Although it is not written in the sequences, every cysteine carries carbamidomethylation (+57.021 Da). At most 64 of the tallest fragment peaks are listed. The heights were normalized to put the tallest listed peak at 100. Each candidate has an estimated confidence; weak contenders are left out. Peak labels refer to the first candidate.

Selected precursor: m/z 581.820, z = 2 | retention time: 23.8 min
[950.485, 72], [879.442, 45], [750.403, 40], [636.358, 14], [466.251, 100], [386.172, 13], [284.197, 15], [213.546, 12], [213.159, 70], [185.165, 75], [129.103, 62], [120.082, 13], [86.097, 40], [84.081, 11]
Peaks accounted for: 466.251 y4, 636.358 y6, 750.403 y7, 879.442 y8, 950.485 y9, 213.159 b2, 284.197 b3, 185.165 a2, 86.097 imm(L/I)
Shortlist:
* IVAENAVPHGR: near certain
Modifications: none
Calculated mass: 1161.6255 Da
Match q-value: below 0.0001
Protein: Homoserine kinase (thrB, A0AAJ5V917)
Residues: 96-106
Precursor neutral mass: 1161.625 Da

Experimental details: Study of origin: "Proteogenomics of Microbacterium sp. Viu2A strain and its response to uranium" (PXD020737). Source species: Microbacterium sp. Shotgun proteomics of the bacterium Microbacterium sp. Viu2A exposed to 10 µM uranyl nitrate versus an unexposed control. Cells were sampled 30 min, 4 h and 24 h after exposure, and proteins were identified against a database derived from the strain's complete genome. Proteolytic enzyme: trypsin. The instrument used was Q Exactive HF.